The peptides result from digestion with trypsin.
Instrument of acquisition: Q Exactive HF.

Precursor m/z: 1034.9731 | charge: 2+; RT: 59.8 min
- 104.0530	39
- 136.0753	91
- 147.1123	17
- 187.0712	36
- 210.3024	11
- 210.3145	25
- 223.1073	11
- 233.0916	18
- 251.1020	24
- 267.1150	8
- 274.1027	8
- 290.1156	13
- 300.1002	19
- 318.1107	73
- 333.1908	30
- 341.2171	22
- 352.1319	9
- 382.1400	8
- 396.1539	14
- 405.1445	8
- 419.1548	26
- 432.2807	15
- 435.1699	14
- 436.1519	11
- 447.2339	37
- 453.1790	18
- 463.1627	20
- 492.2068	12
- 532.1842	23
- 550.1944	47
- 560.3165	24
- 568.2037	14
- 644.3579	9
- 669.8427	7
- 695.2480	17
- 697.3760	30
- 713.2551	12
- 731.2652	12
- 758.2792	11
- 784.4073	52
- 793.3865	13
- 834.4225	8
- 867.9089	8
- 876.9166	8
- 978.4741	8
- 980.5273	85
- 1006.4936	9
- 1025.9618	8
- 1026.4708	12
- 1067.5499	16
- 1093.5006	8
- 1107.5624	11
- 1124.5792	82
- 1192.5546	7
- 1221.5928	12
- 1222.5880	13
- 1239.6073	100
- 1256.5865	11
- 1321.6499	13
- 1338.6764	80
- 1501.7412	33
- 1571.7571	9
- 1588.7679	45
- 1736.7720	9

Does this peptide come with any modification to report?
No, there is none to report.

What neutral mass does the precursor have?
Neutral mass: 2067.932 Da; formula: (m/z − 1.00728) × 2.

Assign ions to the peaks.
104.05 [immonium M]; 136.08 [immonium Y]; 147.11 [y1]; 187.07 [b2]; 223.11 [int. YS-CO]; 233.09 [int. YS-H2O]; 251.10 [int. YS]; 290.12 [a3]; 300.10 [b3-H2O]; 318.11 [b3]; 333.19 [y2]; 352.13 [int. GMY]; 382.14 [int. MYS]; 447.23 [y3]; 463.16 [b4-H2O]; 550.19 [b5-H2O]; 560.32 [y4]; 568.20 [b5]; 669.84 [y12^2+]; 697.38 [y5]; 713.26 [b6-H2O]; 731.27 [b6]; 784.41 [y6]; 867.91 [y15-NH3^2+]; 980.53 [y8]; 1025.96 [precursor-H2O^2+]; 1026.47 [precursor-H2O^2+ 13C]; 1067.55 [y9]; 1107.56 [y10-NH3]; 1124.58 [y10]; 1221.59 [y11-H2O]; 1222.59 [y11-NH3]; 1239.61 [y11]; 1321.65 [y12-NH3]; 1338.68 [y12]; 1501.74 [y13]; 1571.76 [y14-NH3]; 1588.77 [y14]

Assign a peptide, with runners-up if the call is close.
EGMYSYVDGSPVSHLNWK - 99%